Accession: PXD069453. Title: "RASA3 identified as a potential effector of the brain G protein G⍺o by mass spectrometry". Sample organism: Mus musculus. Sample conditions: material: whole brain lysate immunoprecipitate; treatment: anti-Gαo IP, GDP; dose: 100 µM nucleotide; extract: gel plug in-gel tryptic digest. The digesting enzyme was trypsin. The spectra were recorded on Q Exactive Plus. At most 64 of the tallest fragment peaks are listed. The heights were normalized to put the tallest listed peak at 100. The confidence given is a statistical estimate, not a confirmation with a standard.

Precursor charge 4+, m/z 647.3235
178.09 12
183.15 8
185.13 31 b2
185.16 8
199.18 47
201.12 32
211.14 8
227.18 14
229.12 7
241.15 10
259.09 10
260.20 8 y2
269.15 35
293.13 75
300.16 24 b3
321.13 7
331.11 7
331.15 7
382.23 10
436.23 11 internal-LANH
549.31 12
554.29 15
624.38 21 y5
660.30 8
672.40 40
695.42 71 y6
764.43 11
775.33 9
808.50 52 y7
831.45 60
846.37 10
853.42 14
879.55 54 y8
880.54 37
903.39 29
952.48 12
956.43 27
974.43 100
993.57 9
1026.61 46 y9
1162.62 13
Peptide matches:
1. LADIDKDGMLDDEEFALANHLIK [90%]
Modifications: none | Formula: C113H180N28O39S | Mass error: -1.3 ppm | Protein match: EH domain-containing protein 3 (Ehd3, Q9QXY6) | Residues: 487-509 | Taxon: Mus musculus | Observed mass: 2585.265 Da | Stretches of unproven order: L1-A2, I4-E14, N19-L21, I22-K23